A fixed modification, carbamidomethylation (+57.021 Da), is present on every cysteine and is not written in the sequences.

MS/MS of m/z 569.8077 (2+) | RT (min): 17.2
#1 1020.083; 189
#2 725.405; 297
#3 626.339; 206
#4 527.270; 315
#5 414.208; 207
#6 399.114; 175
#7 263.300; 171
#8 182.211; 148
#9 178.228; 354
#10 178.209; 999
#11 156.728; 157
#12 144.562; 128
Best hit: NGK(+114.04)VVTHGGR - probable
Elemental formula: C46H79N19O15 | Calculated mass: 1137.6003 Da | Precursor mass error: +0.5 ppm | Bond coverage: 3 of 9 | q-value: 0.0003 | Neutral mass: 1137.601 Da
Peak assignments:
- 527.270: y5
- 626.339: y6
- 725.405: y7
- 414.208: b3

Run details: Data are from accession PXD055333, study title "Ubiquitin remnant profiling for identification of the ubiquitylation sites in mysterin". This one is from Homo sapiens. Peptides were produced with trypsin as the protease. Measured on Orbitrap Fusion Lumos (HCD).